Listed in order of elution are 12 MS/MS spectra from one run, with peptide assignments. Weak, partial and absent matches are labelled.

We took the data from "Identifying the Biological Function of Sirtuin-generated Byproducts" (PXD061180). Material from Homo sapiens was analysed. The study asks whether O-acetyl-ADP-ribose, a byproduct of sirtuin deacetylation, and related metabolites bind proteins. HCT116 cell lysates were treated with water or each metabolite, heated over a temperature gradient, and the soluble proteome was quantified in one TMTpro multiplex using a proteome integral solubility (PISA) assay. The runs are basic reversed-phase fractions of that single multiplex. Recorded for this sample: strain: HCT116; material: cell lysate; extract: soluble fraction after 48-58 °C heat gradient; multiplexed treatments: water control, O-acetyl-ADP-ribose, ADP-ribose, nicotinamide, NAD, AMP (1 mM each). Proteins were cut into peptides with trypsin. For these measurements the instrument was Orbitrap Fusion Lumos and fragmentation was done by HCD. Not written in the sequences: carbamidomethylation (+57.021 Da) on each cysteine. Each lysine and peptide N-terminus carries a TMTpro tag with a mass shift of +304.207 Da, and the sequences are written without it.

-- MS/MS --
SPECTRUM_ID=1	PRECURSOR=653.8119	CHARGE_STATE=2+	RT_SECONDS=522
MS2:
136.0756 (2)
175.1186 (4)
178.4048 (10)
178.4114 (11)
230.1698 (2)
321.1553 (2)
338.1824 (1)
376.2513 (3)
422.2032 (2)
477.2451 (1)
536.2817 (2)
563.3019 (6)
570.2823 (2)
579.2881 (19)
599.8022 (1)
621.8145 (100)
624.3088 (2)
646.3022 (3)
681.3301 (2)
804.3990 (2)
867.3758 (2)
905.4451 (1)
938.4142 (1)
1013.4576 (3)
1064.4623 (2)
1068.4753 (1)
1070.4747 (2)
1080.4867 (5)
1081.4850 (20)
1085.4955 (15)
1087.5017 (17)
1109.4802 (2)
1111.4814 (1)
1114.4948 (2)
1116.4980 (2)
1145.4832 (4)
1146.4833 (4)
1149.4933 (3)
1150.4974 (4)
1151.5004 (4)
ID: ACM(ox)GQTYR, favoured, 80%; or other, outside chance, 20%
Neutral mass: 1305.609 Da
Fragment assignments: 175.1186 (y1), 338.1824 (y2), 624.3088 (y5), 376.2513 (b1), 536.2817 (b2), 321.1553 (y2-NH3), 422.2032 (y3-NH3), 867.3758 (y7-CH4SO), 804.3990 (b5-CH4SO), 905.4451 (b6-CH4SO), 1114.4948 (b7-H2O), 621.8145 (precursor-CH4SO++), 136.0756 (immonium Y)

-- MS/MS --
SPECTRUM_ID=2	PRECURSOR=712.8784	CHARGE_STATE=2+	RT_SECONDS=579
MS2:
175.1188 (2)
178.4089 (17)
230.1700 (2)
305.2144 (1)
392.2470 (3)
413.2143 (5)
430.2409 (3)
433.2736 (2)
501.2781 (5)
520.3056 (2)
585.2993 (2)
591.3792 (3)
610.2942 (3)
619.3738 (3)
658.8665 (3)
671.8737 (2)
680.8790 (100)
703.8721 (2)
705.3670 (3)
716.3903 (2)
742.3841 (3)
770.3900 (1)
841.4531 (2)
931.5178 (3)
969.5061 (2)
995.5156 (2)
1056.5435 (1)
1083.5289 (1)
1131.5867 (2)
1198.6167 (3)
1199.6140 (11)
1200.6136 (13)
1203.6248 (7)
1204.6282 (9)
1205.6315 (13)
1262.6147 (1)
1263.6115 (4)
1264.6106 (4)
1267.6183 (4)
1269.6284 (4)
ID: SQVGM(ox)TAPGTR, probable, 90%
Modified residues: oxidation on M5
Molecular formula: C52[13C]7H102N16[15N]2O20S
Calculated mass: 1423.7414 Da
Bond coverage: 6 of 10
Neutral mass: 1423.742 Da
Residues whose order the peaks leave open: G4-T6, P8-T10
Fragment assignments: 175.1188 (y1), 430.2409 (y4), 501.2781 (y5), 392.2470 (b1), 520.3056 (b2), 619.3738 (b3), 995.5156 (b7), 413.2143 (y4-NH3), 585.2993 (y6-NH3), 742.3841 (y8-CH4SO), 841.4531 (y9-CH4SO), 969.5061 (y10-CH4SO), 931.5178 (b7-CH4SO), 1131.5867 (b9-H2O), 591.3792 (a3), 680.8790 (precursor-CH4SO++), 703.8721 (precursor-H2O++), 305.2144 (whole tag)

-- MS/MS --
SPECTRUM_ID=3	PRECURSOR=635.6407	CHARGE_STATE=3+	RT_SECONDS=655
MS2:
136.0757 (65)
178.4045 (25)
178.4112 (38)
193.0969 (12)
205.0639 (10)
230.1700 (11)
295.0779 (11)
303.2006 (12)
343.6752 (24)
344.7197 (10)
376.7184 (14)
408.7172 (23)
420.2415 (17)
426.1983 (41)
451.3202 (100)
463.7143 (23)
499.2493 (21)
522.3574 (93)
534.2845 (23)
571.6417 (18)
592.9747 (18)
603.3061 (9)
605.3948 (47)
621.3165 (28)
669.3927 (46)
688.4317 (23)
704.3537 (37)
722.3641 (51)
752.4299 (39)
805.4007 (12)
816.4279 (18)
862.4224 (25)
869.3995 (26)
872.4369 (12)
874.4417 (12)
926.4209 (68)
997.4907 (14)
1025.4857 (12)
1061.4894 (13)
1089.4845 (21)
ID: DNSTM(ox)GYMM(diox)AK, uncertain, 60%; or DNSTM(ox)GYM(diox)MAK, outside chance, 30%
The peaks do not settle the modification site.
Neutral mass: 1903.900 Da
Fragment assignments (first sequence): 451.3202 (y1), 522.3574 (y2), 816.4279 (y4), 408.7172 (y4++), 420.2415 (b1), 534.2845 (b2), 621.3165 (b3), 722.3641 (b4), 869.3995 (b5), 926.4209 (b6), 1089.4845 (b7), 603.3061 (b3-H2O), 704.3537 (b4-H2O), 805.4007 (b5-CH4SO), 862.4224 (b6-CH4SO), 1025.4857 (b7-CH4SO), 1061.4894 (a7), 205.0639 (M(ox)G internal), 295.0779 (MM(diox) internal), 136.0757 (immonium Y)

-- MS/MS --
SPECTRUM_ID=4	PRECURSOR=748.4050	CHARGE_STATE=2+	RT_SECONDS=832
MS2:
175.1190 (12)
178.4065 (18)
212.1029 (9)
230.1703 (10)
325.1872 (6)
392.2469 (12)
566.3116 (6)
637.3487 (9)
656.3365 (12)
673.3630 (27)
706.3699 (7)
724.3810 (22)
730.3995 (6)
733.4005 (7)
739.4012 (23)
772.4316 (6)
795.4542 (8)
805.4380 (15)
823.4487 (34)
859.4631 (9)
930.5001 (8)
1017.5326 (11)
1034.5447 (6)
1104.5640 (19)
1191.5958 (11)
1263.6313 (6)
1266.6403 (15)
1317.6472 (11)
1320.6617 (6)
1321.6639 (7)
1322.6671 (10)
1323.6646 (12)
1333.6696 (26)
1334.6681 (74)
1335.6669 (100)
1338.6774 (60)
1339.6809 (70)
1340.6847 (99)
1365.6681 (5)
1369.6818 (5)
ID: SSSASVPNLSSR, secure, 99%
Modified residues: only the fixed ones
Molecular formula: C55[13C]7H107N17[15N]2O23
Calculated mass: 1494.7963 Da
Bond coverage: 8 of 11
Neutral mass: 1494.795 Da
Residues whose order the peaks leave open: P7-N8, L9-S11
Fragment assignments: 175.1190 (y1), 673.3630 (y6), 772.4316 (y7), 859.4631 (y8), 930.5001 (y9), 1017.5326 (y10), 1104.5640 (y11), 392.2469 (b1), 566.3116 (b3), 637.3487 (b4), 724.3810 (b5), 823.4487 (b6), 1034.5447 (b8), 656.3365 (y6-NH3), 706.3699 (b5-H2O), 805.4380 (b6-H2O), 795.4542 (a6), 739.4012 (precursor-H2O++), 325.1872 (PNL internal)

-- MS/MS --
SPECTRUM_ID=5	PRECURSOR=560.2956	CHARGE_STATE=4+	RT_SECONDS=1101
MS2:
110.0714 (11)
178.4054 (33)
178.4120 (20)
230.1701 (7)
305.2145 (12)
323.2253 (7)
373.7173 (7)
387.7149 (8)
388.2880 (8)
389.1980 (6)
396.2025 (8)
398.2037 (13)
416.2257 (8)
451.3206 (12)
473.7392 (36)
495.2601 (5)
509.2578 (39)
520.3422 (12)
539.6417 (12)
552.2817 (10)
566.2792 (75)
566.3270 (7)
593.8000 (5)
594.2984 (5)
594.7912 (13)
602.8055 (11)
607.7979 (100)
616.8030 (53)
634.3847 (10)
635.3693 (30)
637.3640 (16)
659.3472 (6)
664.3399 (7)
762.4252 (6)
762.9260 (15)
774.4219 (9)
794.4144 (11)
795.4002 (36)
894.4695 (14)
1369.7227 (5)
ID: FNAHGDANT(-h2o)IVCNSK, favoured, 65%; or FNAHGDANTIVCNS(-h2o)K, outside chance, 25%
The peaks do not settle the modification site.
Neutral mass: 2237.153 Da
Fragment assignments (first sequence): 451.3206 (y1), 566.3270 (b2), 637.3640 (b3), 774.4219 (b4), 387.7149 (b4++), 416.2257 (b5++), 473.7392 (b6++), 509.2578 (b7++), 566.2792 (b8++), 607.7979 (b9++), 664.3399 (b10++), 520.3422 (y2-H2O), 634.3847 (y3-H2O), 635.3693 (y3-NH3), 794.4144 (y4-H2O), 795.4002 (y4-NH3), 398.2037 (y4-NH3++), 894.4695 (y5-NH3), 110.0714 (immonium H), 305.2145 (whole tag)

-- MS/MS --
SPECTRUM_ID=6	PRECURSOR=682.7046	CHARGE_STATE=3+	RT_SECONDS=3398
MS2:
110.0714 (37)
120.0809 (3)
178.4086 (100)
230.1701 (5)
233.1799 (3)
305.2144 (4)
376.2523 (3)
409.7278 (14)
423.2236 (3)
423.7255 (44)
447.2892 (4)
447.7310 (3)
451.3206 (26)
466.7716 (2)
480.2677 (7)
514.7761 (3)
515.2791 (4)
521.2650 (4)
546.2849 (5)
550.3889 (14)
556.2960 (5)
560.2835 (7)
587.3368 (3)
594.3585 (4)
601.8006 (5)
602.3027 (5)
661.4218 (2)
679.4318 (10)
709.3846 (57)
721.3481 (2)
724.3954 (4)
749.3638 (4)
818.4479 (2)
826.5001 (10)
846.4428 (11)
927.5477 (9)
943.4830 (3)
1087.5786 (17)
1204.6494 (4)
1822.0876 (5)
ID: AAFDHICTFEVK, secure, 99%
Modified residues: only the fixed ones
Molecular formula: C81[13C]14H146N18[15N]4O25S
Calculated mass: 2045.0901 Da
Bond coverage: 11 of 11
Neutral mass: 2045.092 Da
Residues whose order the peaks leave open: none
Fragment assignments: 451.3206 (y1), 550.3889 (y2), 679.4318 (y3), 826.5001 (y4), 927.5477 (y5), 1087.5786 (y6), 376.2523 (b1), 447.2892 (b2), 594.3585 (b3), 709.3846 (b4), 846.4428 (b5), 423.7255 (b5++), 480.2677 (b6++), 560.2835 (b7++), 661.4218 (y3-H2O), 601.8006 (b8-H2O++), 818.4479 (a5), 110.0714 (immonium H), 120.0809 (immonium F), 305.2144 (whole tag), 602.3027 (b8-H2O++ M+1)

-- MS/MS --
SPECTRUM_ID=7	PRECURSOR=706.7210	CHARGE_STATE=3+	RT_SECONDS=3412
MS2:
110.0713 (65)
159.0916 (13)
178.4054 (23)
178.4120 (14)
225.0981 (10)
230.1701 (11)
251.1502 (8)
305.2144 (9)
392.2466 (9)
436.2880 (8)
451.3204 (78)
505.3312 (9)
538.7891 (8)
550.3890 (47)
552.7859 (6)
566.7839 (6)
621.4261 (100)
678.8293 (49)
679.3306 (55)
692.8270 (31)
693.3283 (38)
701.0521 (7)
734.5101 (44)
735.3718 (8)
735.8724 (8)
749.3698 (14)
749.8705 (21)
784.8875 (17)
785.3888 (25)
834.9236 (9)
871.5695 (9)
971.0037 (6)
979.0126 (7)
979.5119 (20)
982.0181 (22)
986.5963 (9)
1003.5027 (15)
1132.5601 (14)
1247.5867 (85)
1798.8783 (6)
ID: SLTND(-h2o)WEDHLAVK, uncertain, 45%; or SLT(-h2o)NDWEDHLAVK, uncertain, 40%; or SLTNDWE(-h2o)DHLAVK, outside chance, 5%
The peaks do not settle the modification site.
Neutral mass: 2117.141 Da
Fragment assignments (first sequence): 451.3204 (y1), 550.3890 (y2), 621.4261 (y3), 734.5101 (y4), 871.5695 (y5), 436.2880 (y5++), 986.5963 (y6), 392.2466 (b1), 505.3312 (b2), 1132.5601 (b7), 1247.5867 (b8), 692.8270 (b9++), 749.3698 (b10++), 784.8875 (b11++), 701.0521 (precursor-NH3+++), 251.1502 (HL internal), 110.0713 (immonium H), 159.0916 (immonium W), 305.2144 (whole tag), 693.3283 (b9++ M+1), 749.8705 (b10++ M+1), 785.3888 (b11++ M+1)

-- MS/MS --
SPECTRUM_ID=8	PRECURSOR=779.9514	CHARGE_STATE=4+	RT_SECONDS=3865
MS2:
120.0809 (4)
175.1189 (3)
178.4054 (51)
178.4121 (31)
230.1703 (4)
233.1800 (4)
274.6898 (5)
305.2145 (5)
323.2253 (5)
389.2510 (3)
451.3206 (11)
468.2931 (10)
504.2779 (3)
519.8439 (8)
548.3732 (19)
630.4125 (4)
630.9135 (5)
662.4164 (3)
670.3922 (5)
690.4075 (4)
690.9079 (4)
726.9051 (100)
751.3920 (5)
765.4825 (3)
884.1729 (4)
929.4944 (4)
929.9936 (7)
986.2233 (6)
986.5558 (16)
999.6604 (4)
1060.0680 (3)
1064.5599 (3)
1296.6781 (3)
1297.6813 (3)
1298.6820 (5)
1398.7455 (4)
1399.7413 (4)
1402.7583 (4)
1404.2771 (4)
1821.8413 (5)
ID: TTVKPEDAYEDFIVKPPVR, probable, 90%
Modified residues: only the fixed ones
Molecular formula: C125[13C]21H233N27[15N]6O40
Calculated mass: 3115.7739 Da
Bond coverage: 6 of 18
Neutral mass: 3115.776 Da
Residues whose order the peaks leave open: T1-K4, P5-D7, A8-D11, F12-I13, V14-K15, P16-V18
Fragment assignments: 175.1189 (y1), 468.2931 (y4), 999.6604 (y6), 630.4125 (y8++), 519.8439 (b4++), 690.4075 (b7++), 929.4944 (b11++), 120.0809 (immonium F), 305.2145 (whole tag), 630.9135 (y8++ M+1), 690.9079 (b7++ M+1), 929.9936 (b11++ M+1)

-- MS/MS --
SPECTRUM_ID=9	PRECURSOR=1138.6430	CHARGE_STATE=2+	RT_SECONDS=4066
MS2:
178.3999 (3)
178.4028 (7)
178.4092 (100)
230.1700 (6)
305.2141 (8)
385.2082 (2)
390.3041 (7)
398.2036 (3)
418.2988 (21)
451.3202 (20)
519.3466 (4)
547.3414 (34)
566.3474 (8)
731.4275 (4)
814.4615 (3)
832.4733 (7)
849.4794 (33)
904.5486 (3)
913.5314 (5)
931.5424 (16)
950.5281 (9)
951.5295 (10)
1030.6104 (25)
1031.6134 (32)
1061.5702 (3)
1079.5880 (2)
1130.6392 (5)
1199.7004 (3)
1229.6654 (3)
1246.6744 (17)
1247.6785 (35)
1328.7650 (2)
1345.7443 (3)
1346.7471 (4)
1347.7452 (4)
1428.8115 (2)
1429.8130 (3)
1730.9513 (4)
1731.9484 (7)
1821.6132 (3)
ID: IEPSTVVPAQTPWDK, secure, 99%
Modified residues: only the fixed ones
Molecular formula: C92[13C]14H168N20[15N]4O30
Calculated mass: 2275.2709 Da
Bond coverage: 10 of 14
Neutral mass: 2275.271 Da
Residues whose order the peaks leave open: P3-S4, P8-Q10, P12-W13
Fragment assignments: 451.3202 (y1), 566.3474 (y2), 849.4794 (y4), 950.5281 (y5), 1246.6744 (y8), 1345.7443 (y9), 418.2988 (b1), 547.3414 (b2), 731.4275 (b4), 832.4733 (b5), 931.5424 (b6), 1030.6104 (b7), 814.4615 (b5-H2O), 913.5314 (b6-H2O), 390.3041 (a1), 519.3466 (a2), 385.2082 (PSTV internal), 398.2036 (PAQT internal), 305.2141 (whole tag), 951.5295 (y5 M+1), 1031.6134 (b7 M+1), 1346.7471 (y9 M+1), 1347.7452 (y9 M+2)

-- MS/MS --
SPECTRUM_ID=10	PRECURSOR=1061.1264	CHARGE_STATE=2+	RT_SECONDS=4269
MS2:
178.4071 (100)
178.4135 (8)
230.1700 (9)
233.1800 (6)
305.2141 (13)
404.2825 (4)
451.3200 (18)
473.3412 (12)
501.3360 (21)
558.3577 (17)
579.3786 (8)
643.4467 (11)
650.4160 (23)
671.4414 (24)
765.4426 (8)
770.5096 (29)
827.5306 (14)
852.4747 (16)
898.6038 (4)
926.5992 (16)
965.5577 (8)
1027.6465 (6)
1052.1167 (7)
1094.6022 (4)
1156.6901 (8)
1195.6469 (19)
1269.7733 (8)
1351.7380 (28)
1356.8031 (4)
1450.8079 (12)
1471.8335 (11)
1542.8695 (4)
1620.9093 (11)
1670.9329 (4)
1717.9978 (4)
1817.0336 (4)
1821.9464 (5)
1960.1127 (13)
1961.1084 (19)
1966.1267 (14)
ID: PVGLVGVTELSDAQK, secure, 99%
Modified residues: only the fixed ones
Molecular formula: C82[13C]14H163N19[15N]4O29
Calculated mass: 2120.2338 Da
Bond coverage: 13 of 14
Neutral mass: 2120.238 Da
Residues whose order the peaks leave open: P1-V2
Fragment assignments: 451.3200 (y1), 579.3786 (y2), 650.4160 (y3), 765.4426 (y4), 852.4747 (y5), 965.5577 (y6), 1094.6022 (y7), 1195.6469 (y8), 1351.7380 (y10), 1450.8079 (y11), 1620.9093 (y13), 501.3360 (b2), 558.3577 (b3), 671.4414 (b4), 770.5096 (b5), 827.5306 (b6), 926.5992 (b7), 1027.6465 (b8), 1156.6901 (b9), 1269.7733 (b10), 1356.8031 (b11), 1471.8335 (b12), 1542.8695 (b13), 1670.9329 (b14), 473.3412 (a2), 643.4467 (a4), 898.6038 (a7), 1052.1167 (precursor-H2O++), 305.2141 (whole tag)

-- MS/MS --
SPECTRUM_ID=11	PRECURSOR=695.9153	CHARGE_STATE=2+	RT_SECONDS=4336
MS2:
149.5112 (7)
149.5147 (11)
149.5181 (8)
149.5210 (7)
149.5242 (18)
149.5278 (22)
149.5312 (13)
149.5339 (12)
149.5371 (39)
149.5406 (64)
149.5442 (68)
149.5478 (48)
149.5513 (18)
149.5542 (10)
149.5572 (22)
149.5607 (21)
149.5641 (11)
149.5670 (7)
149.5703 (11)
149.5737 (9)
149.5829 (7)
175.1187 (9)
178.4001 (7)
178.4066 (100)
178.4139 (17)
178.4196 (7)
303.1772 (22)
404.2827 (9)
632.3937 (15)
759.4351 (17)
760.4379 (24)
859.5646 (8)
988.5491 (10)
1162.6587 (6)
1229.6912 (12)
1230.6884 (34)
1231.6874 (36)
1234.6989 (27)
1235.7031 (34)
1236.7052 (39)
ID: VLDILTEQR, uncertain, 55%; or other, uncertain, 45%
Neutral mass: 1389.816 Da
Fragment assignments: 175.1187 (y1), 303.1772 (y2), 759.4351 (y6), 404.2827 (b1), 632.3937 (b3)

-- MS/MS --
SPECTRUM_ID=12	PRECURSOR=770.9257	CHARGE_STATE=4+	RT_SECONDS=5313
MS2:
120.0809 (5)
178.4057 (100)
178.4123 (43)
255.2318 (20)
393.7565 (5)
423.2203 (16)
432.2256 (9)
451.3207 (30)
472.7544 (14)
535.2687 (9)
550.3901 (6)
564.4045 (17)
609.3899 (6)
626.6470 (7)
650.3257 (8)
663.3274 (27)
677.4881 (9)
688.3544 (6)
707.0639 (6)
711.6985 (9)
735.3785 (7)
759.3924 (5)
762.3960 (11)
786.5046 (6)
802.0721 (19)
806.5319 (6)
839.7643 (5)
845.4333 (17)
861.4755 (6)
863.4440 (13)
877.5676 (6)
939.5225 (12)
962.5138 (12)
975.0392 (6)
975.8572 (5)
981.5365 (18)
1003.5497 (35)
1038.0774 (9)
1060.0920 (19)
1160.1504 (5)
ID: DDQVTVIGAGVTLHEALAAAELLK and a calcium ion in place of two protons (+37.947 Da), position not fixed by the fragments, probable, 90%
Neutral mass: 3079.674 Da
Fragment assignments: 451.3207 (y1), 564.4045 (y2), 677.4881 (y3), 806.5319 (y4), 877.5676 (y5), 861.4755 (y13++), 939.5225 (y15++), 975.0392 (y16++), 1003.5497 (y17++), 1060.0920 (y18++), 707.0639 (y18+++), 1160.1504 (y20++), 535.2687 (b2), 663.3274 (b3), 762.3960 (b4), 863.4440 (b5), 962.5138 (b6), 845.4333 (b5-H2O)